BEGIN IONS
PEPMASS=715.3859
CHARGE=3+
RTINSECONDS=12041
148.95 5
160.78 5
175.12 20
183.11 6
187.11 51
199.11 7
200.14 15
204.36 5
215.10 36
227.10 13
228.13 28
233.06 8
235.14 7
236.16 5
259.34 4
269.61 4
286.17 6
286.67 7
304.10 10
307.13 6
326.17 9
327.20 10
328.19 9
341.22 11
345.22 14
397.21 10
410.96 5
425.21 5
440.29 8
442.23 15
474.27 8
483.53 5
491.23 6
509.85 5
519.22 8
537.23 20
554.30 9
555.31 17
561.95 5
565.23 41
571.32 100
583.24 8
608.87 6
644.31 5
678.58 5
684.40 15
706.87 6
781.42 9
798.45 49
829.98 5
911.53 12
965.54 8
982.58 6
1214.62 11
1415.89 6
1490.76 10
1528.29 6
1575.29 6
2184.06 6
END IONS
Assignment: DVLNLVYLCEALNLPEVAR
Est. probability: 99%
Competing matches: none
Mods: none
Elemental formula: C96H158N24O29S
Monoisotopic mass: 2143.1347 Da
Precursor error: +0.5 ppm
Explained intensity: 71%
Backbone bonds with an ion: 14 of 18
Source protein: UDP-glucose 6-dehydrogenase (UGDH, O60701)
Position in protein: 280-298
Protein's organism: Homo sapiens
Precursor neutral mass: 2143.136 Da
Ions assigned:
m/z 175.12: y1
m/z 187.11: a2
m/z 199.11: int PE-CO
m/z 200.14: int LN-CO
m/z 215.10: b2
m/z 227.10: int PE
m/z 228.13: int LN
m/z 233.06: int CE
m/z 286.17: y5++
m/z 304.10: int CEA
m/z 326.17: int PEV
m/z 327.20: int VLN
m/z 328.19: b3
m/z 341.22: int LNL
m/z 345.22: y3
m/z 397.21: int PEVA
m/z 425.21: b4-NH3
m/z 440.29: int VLNL
m/z 442.23: b4
m/z 474.27: y4
m/z 554.30: y5-NH3
m/z 555.31: b5
m/z 571.32: y5
m/z 684.40: y6
m/z 781.42: y7-NH3
m/z 798.45: y7
m/z 911.53: y8
m/z 982.58: y9
m/z 1214.62: y11
m/z 1490.76: y13

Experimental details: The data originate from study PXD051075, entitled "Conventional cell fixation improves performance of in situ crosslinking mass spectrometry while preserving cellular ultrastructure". Species in the dataset: Escherichia coli and Homo sapiens. The sample: strain: A549; material: cells; treatment: 4% formaldehyde fixation + 0.1% Triton X-100 permeabilization; dose: 1 mM labeling reagent; time: 30 min labeling; medium: Ham's F-12K with 10% FBS. Peptides were produced with trypsin as the protease. The spectra come from Orbitrap Eclipse, and fragmentation was by HCD.